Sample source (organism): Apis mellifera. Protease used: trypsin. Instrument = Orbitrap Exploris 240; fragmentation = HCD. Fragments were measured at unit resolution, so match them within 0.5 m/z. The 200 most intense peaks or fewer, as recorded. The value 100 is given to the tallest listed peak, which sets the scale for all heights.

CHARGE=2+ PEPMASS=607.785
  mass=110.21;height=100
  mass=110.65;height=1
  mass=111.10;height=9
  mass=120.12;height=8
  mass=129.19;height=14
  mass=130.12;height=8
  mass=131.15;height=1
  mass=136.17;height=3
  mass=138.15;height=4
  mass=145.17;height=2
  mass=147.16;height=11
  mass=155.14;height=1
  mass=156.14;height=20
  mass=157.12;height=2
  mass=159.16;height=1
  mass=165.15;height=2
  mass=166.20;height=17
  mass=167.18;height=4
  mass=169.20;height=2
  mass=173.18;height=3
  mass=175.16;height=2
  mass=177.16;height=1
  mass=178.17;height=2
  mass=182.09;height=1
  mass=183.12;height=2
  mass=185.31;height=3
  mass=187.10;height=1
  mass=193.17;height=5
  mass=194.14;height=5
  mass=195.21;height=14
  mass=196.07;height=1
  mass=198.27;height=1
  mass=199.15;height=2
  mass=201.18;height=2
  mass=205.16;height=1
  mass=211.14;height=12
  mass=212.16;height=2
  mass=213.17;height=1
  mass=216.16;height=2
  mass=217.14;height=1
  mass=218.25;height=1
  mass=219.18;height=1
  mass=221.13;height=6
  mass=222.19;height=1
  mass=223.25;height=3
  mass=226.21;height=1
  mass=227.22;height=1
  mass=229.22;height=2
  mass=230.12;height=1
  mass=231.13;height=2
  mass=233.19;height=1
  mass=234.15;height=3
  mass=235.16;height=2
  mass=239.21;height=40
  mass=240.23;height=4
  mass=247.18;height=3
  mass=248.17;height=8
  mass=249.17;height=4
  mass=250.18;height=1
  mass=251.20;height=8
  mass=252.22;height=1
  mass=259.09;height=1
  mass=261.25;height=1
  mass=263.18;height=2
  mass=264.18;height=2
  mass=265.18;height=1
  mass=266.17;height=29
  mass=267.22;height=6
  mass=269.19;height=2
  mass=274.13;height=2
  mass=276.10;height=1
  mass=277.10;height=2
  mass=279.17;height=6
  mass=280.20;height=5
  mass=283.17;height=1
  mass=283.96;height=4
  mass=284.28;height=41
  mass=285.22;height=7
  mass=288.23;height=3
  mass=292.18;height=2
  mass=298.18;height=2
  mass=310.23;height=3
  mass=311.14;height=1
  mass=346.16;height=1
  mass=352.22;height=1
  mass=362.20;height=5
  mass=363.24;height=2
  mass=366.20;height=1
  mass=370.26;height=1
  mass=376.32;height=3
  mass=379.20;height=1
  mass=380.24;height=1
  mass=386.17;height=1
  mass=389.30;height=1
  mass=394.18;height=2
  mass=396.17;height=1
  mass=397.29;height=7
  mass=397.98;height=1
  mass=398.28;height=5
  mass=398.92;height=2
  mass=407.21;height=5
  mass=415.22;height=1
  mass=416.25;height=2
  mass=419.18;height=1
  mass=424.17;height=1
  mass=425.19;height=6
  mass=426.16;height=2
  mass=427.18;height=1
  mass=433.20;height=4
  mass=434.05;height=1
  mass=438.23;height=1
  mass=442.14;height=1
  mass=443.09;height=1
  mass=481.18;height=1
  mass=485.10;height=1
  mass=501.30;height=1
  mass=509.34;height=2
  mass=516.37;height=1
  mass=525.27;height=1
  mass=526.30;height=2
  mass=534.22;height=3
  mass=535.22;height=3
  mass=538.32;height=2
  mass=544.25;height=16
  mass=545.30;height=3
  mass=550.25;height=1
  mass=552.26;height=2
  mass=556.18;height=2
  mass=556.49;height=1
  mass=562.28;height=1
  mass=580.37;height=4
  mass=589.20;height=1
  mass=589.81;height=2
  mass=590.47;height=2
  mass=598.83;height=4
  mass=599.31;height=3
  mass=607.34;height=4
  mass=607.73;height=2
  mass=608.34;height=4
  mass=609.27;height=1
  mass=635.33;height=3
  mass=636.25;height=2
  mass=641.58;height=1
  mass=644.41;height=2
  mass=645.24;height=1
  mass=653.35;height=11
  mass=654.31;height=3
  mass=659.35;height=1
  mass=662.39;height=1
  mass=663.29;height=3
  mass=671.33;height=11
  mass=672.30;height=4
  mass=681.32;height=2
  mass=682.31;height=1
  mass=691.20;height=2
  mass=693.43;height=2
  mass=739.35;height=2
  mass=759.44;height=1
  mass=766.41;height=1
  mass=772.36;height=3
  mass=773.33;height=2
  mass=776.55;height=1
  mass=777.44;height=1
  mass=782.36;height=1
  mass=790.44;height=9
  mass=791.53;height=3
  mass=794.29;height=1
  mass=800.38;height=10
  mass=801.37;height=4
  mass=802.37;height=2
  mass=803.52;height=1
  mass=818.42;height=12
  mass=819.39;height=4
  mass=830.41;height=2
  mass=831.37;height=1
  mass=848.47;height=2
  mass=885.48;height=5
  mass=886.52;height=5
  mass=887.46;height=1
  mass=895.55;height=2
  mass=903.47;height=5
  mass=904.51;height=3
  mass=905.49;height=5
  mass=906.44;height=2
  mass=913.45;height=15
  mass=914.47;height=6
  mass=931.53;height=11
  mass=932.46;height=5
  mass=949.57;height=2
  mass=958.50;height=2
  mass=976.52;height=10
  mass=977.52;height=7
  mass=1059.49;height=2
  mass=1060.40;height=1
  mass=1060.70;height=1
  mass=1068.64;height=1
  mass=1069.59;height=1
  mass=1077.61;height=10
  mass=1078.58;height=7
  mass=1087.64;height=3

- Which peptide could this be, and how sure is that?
  1) HTADMDFLHK (99%)

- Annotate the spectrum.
  120.12 F immonium, 129.19 y1-H2O, 147.16 y1, 211.14 a2, 221.13 b2-H2O, 239.21 b2, 266.17 y2-H2O, 284.28 y2, 310.23 b3, 407.21 b4-H2O, 425.19 b4, 426.16 b4+i, 538.32 b5-H2O, 544.25 y4, 545.30 y4+i, 653.35 b6-H2O, 654.31 b6-H2O+i, 671.33 b6, 672.30 b6+i, 790.44 y6, 791.53 y6+i, 800.38 b7-H2O, 801.37 b7-H2O+i, 818.42 b7, 819.39 b7+i, 905.49 y7, 906.44 y7+i, 913.45 b8-H2O, 914.47 b8-H2O+i, 931.53 b8, 932.46 b8+i, 976.52 y8, 977.52 y8+i, 1077.61 y9, 1078.58 y9+i

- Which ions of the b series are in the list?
  b2, b3, b4, b6, b7 and b8.

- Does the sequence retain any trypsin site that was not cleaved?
  No.

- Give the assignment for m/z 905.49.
  That's y7 at m/z 905.49, in other words the last 7 residues (DMDFLHK), charge 1+.

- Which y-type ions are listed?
  y1, y2, y4, y6, y7, y8 and y9.